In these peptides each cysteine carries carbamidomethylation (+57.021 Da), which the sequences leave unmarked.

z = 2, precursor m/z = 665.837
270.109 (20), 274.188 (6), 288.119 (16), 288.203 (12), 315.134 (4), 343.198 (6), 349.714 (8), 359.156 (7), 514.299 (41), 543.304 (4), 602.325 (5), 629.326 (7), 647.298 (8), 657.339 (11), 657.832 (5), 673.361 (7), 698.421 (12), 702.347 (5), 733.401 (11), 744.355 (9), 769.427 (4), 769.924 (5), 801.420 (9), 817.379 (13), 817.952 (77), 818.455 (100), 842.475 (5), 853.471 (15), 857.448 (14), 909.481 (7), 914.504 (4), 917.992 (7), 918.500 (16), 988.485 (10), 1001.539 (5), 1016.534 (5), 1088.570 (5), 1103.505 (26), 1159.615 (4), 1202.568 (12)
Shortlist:
  KVDMLDDPELR [99%]
Modified residues: none; Share of listed intensity explained: 26%; Bonds covered: 7 of 10; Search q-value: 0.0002; Measured neutral mass: 1329.659 Da; Termini: one end was not made by the enzyme
Peak annotations: 288.203 is y2 | 343.198 is b3 | 514.299 is y4 | 629.326 is y5 | 702.347 is b6 | 744.355 is y6 | 817.379 is b7 | 988.485 is y8 | 1103.505 is y9 | 1202.568 is y10

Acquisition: The sample derives from Myxococcus xanthus DK 1622. Sample details: strain: DK1622 background; material: cells. enzyme=trypsin. Instrument = Orbitrap Exploris 480; fragmentation = HCD.